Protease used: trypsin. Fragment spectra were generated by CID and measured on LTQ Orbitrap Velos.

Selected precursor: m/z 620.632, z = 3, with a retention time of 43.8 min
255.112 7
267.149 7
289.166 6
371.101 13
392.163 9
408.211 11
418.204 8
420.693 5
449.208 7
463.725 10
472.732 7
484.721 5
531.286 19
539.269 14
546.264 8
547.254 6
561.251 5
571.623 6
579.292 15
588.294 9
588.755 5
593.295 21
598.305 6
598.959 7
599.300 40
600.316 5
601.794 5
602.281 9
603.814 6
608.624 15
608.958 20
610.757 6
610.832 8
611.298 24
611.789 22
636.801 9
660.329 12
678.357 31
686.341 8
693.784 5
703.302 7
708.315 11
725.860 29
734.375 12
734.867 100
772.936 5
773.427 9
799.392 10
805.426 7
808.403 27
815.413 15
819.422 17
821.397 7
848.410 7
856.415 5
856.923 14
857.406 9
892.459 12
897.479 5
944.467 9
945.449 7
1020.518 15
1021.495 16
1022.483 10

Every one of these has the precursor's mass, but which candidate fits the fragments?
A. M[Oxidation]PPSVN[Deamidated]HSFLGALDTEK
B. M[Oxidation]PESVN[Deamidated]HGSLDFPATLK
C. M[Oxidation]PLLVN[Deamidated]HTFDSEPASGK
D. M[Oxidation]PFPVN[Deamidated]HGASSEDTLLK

Choice D, M[Oxidation]PFPVN[Deamidated]HGASSEDTLLK. Matched b and y ion counts: 3 for A, 3 for B, 6 for C and 17 for D.

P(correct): 0.98
Fragment matches: 392.16 b3; 420.69 b7++; 449.21 b8++; 484.72 b9++; 539.27 y15+++; 571.62 y16+++; 579.29 y11++; 588.29 b5; 599.30 p-CH4SO+++; 636.80 y12++; 686.34 y13++; 693.78 b13++; 703.30 b6; 725.86 y14-H2O++; 734.87 y14++; 799.39 y15-H2O++; 805.43 y7; 808.40 y15++; 848.41 y16-NH3++; 856.92 y16++; 857.41 b16++; 892.46 y8; 1020.52 y10